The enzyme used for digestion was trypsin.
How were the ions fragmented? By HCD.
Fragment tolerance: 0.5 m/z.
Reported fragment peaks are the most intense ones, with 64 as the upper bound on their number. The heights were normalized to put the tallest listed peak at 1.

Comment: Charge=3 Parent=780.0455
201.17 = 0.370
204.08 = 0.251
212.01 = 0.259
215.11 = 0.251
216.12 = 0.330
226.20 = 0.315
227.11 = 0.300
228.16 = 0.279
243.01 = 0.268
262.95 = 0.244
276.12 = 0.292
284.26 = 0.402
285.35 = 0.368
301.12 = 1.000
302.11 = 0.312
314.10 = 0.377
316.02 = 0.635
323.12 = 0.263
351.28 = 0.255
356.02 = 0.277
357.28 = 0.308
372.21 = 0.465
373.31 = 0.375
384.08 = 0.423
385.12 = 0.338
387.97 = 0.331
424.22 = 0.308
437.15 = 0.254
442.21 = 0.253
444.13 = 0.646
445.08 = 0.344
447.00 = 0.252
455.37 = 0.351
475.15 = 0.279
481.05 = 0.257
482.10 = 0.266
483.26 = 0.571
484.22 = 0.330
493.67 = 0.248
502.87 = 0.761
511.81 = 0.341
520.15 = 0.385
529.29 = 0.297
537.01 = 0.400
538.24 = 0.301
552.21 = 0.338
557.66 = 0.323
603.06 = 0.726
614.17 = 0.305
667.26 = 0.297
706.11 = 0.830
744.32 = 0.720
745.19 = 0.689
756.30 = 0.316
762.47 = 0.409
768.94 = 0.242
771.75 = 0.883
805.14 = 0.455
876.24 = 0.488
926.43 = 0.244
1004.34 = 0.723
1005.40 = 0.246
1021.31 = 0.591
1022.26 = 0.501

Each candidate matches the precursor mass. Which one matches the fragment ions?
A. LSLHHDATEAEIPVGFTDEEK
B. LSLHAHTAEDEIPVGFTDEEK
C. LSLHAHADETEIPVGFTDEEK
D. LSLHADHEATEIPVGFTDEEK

A, which is LSLHHDATEAEIPVGFTDEEK. b and y ions matched in the spectrum: 13 for A, 10 for B, 10 for C and 10 for D.

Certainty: very high
Labelled peaks:
b(4) 2+: 226.20
y(2): 276.12
b(3): 314.10
b(9) 2+: 502.87
y(4): 520.15
b(10)-H2O 2+: 529.29
b(7)-H2O: 756.30
y(16) 2+: 876.24
b(9): 1004.34
b(9) isotope: 1005.40
y(9): 1021.31